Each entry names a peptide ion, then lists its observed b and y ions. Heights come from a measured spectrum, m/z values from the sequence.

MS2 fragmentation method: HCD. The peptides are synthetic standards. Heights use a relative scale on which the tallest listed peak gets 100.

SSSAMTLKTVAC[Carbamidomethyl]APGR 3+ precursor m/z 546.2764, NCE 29
```text
175.071;29 b2
175.119;17 y1
262.103;4 b3
280.634;11 y5²⁺
316.153;6 y6²⁺
329.193;32 y3
333.140;5 b4
400.230;21 y4
464.181;5 b5
480.258;35 y9²⁺
536.800;49 y10²⁺
539.284;5 b11²⁺
560.261;36 y5
587.324;51 y11²⁺
631.298;72 y6
652.844;75 y12²⁺
688.363;49 y13²⁺
703.344;7 b14²⁺
730.366;23 y7
731.879;100 y14²⁺
775.395;24 y15²⁺
831.414;46 y8
907.455;8 b9
959.509;15 y9
1072.593;4 y10
```

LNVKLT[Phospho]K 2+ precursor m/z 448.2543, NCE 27
```text
147.113;11 y1
228.134;100 b2
327.203;17 b3
328.127;2 y2
391.712;11 y6²⁺
441.211;3 y3
455.298;9 b4
568.382;20 b5
569.306;17 y4
668.374;39 y5
749.396;1 b6
782.417;24 y6
```

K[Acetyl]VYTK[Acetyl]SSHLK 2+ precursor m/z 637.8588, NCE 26
```text
147.113;7 y1
260.197;5 y2
270.181;37 b2
397.256;2 y3
433.245;10 b3
484.288;4 y4
503.272;12 y8²⁺
534.292;2 b4
552.806;2 y9²⁺
564.806;2 b9²⁺
571.320;13 y5
741.425;13 y6
842.473;25 y7
1005.536;100 y8
1104.605;9 y9
1128.605;6 b9
```

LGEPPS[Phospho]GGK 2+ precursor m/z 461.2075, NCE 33
```text
147.113;22 y1
171.113;98 b2
261.156;9 y3
300.155;40 b3
311.633;35 y6²⁺
428.154;8 y4
622.260;100 y6
808.324;32 y8
```

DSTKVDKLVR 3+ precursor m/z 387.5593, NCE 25
```text
175.119;14 y1
194.139;13 y3²⁺
203.066;17 b2
258.187;22 y4²⁺
274.187;45 y2
315.700;7 y5²⁺
365.235;14 y6²⁺
387.271;69 y3
429.282;30 y7²⁺
432.209;3 b4
444.245;9 b8²⁺
479.806;100 y8²⁺
493.779;1 b9²⁺
515.366;11 y4
523.322;49 y9²⁺
531.277;9 b5
630.393;14 y5
646.304;11 b6
729.462;18 y6
774.399;4 b7
```

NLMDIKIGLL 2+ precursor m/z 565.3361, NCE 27
```text
132.102;6 y1
228.134;50 b2
245.186;2 y2
359.175;14 b3
415.292;3 y4
451.773;4 y8²⁺
474.202;7 b4
508.315;3 y9²⁺
543.386;14 y5
587.286;3 b5
656.471;19 y6
771.497;51 y7
828.465;2 b7
885.486;4 b8
902.538;100 y8
998.570;5 b9
```

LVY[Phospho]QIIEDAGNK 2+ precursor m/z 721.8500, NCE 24
```text
147.113;4 y1
213.160;43 b2
261.156;4 y2
318.177;15 y3
389.214;22 y4
456.189;34 b3
504.241;26 y5
584.248;43 b4
615.774;12 y10²⁺
633.284;63 y6
665.308;29 y11²⁺
697.332;55 b5
746.368;91 y7
810.416;26 b6
859.452;40 y8
939.459;10 b7
987.511;26 y9
1054.486;9 b8
1125.523;6 b9
1182.544;2 b10
1230.540;100 y10
1296.587;2 b11
1329.609;3 y11
```

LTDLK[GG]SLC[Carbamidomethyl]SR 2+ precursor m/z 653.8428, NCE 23
```text
175.119;5 y1
215.139;15 b2
262.151;10 y2
330.166;26 b3
422.182;29 y3
432.721;8 y6²⁺
443.250;11 b4
489.263;13 y7²⁺
535.266;17 y4
546.777;74 y8²⁺
597.301;46 y9²⁺
622.298;100 y5
685.388;45 b5
772.420;8 b6
864.436;59 y6
885.504;16 b7
977.520;13 y7
1045.535;14 b8
1092.547;39 y8
1132.567;5 b9
```

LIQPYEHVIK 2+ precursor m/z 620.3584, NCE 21
```text
147.113;4 y1
227.175;21 b2
355.234;45 b3
496.324;3 y4
507.274;35 y8²⁺
563.816;5 y9²⁺
885.483;100 y7
980.520;1 b8
1013.541;20 y8
1093.604;4 b9
```

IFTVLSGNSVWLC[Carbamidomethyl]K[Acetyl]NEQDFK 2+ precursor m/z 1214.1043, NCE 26
```text
147.113;4 y1
261.160;16 b2
294.181;14 y2
362.207;24 b3
409.208;13 y3
461.276;33 b4
537.267;7 y4
574.360;7 b5
666.309;6 y5
780.352;27 y6
919.488;7 b9
950.458;27 y7
1018.557;5 b10
1110.488;66 y8
1204.636;11 b11
1223.573;65 y9
1409.652;100 y10
1508.720;25 y11
1595.752;21 y12
1709.795;12 y13
1766.817;25 y14
1853.849;21 y15
```

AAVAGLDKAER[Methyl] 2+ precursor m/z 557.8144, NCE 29
```text
143.081;15 b2
189.135;21 y1
242.150;56 b3
313.187;14 b4
370.208;9 b5
389.214;10 y3
401.725;24 y7²⁺
437.243;83 y8²⁺
483.293;3 b6
486.777;91 y9²⁺
517.309;20 y4
522.296;29 y10²⁺
632.336;36 y5
745.420;19 y6
802.442;100 y7
873.479;82 y8
926.494;11 b10
972.547;15 y9
```